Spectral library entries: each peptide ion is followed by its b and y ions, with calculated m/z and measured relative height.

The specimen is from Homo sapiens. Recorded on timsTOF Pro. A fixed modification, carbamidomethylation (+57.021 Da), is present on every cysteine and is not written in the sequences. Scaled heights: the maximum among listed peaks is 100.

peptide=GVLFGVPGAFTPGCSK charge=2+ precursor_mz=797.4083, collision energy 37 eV
[1437.719,3] (y14+),[1324.635,3] (y13+),[1177.567,7] (y12+),
[1120.546,4] (y11+),[1046.567,8] (b11+),[1021.477,100] (y10+),
[945.519,3] (b10+),[924.424,6] (y9+),[867.403,3] (y8+),
[798.451,3] (b9+),[796.366,6] (y7+),[727.414,7] (b8+),
[670.392,12] (b7+),[649.297,13] (y6+),[573.340,26] (b6+),
[548.250,25] (y5+),[474.271,12] (b5+),[451.197,9] (y4+),
[417.250,6] (b4+),[394.175,5] (y3+),[270.181,12] (b3+),
[234.145,6] (y2+)

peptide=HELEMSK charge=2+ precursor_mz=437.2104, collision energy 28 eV
[736.355,46] (y6+),[727.308,55] (b6+),[640.276,46] (b5+),
[607.312,48] (y5+),[509.235,55] (b4+),[494.228,73] (y4+),
[380.193,63] (b3+),[365.185,55] (y3+),[267.109,100] (b2+)

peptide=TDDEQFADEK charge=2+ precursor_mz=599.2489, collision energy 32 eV
[981.416,100] (y8+),[866.389,37] (y7+),[807.316,52] (b7+),
[736.278,51] (b6+),[609.288,61] (y5+),[589.210,49] (b5+),
[462.219,68] (y4+),[391.182,54] (y3+)

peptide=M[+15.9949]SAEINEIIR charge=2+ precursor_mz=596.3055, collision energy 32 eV
[1044.568,60] (y9+),[1017.492,34] (b9+),[957.536,66] (y8+),
[886.499,54] (y7+),[757.457,79] (y6+),[644.373,51] (y5+),
[530.330,99] (y4+),[435.154,100] (b4+),[401.287,13] (y3+),
[306.112,41] (b3+),[288.203,10] (y2+)